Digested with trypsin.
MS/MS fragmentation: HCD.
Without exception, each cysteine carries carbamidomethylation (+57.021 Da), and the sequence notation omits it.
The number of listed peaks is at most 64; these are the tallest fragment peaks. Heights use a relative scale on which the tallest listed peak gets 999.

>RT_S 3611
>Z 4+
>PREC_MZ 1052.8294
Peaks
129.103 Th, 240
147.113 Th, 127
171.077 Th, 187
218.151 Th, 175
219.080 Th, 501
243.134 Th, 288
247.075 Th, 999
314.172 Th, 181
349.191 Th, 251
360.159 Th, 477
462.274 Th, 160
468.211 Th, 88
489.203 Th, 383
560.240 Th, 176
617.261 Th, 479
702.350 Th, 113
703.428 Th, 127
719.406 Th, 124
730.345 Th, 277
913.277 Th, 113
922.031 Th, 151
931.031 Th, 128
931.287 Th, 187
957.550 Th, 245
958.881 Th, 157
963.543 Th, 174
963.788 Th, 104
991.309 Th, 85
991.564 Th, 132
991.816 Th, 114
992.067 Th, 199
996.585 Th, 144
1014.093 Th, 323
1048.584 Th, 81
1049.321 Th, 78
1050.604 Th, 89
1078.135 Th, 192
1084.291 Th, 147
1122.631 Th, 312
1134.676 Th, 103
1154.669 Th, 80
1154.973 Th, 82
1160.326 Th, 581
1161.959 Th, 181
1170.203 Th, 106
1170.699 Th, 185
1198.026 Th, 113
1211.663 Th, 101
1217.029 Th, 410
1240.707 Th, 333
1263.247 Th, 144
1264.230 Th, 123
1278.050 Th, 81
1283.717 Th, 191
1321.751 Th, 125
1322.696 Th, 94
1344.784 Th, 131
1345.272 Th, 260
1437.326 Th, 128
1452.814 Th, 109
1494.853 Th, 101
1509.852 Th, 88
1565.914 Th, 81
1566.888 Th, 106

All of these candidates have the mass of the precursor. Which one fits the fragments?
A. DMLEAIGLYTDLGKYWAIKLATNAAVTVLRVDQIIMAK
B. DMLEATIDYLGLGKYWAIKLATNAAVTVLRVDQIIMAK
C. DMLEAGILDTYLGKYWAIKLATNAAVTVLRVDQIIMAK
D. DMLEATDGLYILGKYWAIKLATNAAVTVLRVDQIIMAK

C, namely DMLEAGILDTYLGKYWAIKLATNAAVTVLRVDQIIMAK. Looking at matched b and y ions, we get 24 for A, 21 for B, 27 for C and 21 for D.

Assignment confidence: firm
Peak labels:
- 129.103: y1-H2O
- 147.113: y1
- 218.151: y2
- 219.080: a2
- 243.134: int. LE
- 247.075: b2
- 314.172: int. LEA
- 349.191: y3
- 360.159: b3
- 462.274: y4
- 489.203: b4
- 560.240: b5
- 617.261: b6
- 702.350: a7
- 730.345: b7
- 922.031: y17^2
- 957.550: y18^2
- 991.309: y36^4
- 991.564: y36^4+i
- 991.816: y36^4+2i
- 992.067: y36^4+3i
- 1014.093: y19^2
- 1048.584: prec-NH3^4
- 1050.604: y28^3
- 1078.135: y20^2
- 1084.291: y29^3
- 1122.631: y30^3
- 1134.676: y21^2
- 1160.326: y31^3
- 1170.203: y22^2
- 1170.699: y22^2+i
- 1198.026: y32^3
- 1217.029: y33^3
- 1240.707: y34^3
- 1263.247: y23^2
- 1283.717: y35^3
- 1344.784: y24^2
- 1437.326: y26^2
- 1566.888: y28-NH3^2